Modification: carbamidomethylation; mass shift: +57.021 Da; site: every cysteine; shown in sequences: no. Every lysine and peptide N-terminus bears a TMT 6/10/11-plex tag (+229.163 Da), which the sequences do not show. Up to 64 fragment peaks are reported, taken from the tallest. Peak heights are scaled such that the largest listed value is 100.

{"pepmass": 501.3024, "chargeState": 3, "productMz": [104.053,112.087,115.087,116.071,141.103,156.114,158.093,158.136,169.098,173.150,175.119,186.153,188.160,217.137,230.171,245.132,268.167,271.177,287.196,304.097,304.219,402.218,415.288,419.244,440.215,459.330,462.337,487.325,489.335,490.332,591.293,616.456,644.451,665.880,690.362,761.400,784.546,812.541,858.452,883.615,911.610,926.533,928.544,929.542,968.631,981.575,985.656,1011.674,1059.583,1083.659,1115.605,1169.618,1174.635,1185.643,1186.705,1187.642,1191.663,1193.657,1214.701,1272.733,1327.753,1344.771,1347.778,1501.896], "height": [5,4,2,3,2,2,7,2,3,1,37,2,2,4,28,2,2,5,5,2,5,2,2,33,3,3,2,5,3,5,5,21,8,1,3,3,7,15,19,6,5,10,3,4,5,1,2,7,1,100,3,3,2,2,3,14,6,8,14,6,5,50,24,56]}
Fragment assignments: y1 (175.119), y3 (419.244), y5 (591.293), y6 (690.362), y7 (761.400), y8 (858.452), b2 (644.451), b4 (812.541), b5 (911.610), b6 (968.631), b7 (1083.659), b8 (1214.701), y1-NH3 (158.093), y2-NH3 (271.177), y3-NH3 (402.218), a2 (616.456), a4 (784.546), a5 (883.615), a8 (1186.705), precursor (1501.896), int. PA-CO (141.103), int. PA (169.098), int. ML-CO (217.137), int. ML (245.132), int. PAV (268.167), int. GDM (304.097), int. PAVGD (440.215), M immonium (104.053), R-NH3 immonium (112.087), cleaved tag (230.171)
Candidate peptides:
#1 GKPAVGDMLR (confidence 99%)
Modified residues: only the fixed ones | Chemical formula: C60[13C]8H118N16[15N]2O17S | Theoretical neutral mass: 1500.8852 Da | Share of listed intensity explained: 67% | Backbone bonds with an ion: 8 of 9 | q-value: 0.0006 | Protein match: FMR1-interacting protein NUFIP2 (NUFIP2, Q7Z417) | Position in protein: 292-301 | Precursor neutral mass: 1500.885 Da | Order not shown by the fragments: G1-K2

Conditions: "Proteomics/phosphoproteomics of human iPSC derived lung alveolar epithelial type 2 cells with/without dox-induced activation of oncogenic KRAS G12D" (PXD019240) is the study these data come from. The sample originates from Homo sapiens. The sample: strain: iPSC line with NKX2-1 GFP and SFTPC tdTomato reporters; material: iPSC-derived alveolar epithelial type 2 cells; genotype: doxycycline-inducible KRAS G12D in AAVS1; extract: whole proteome; tmt mix: doxycycline vs vehicle. The protein sample was treated with trypsin for digestion. Instrument for these spectra: Q Exactive HF-X. Peaks come from MaxQuant's processed lists, in which most multiply charged fragments are given as 1+.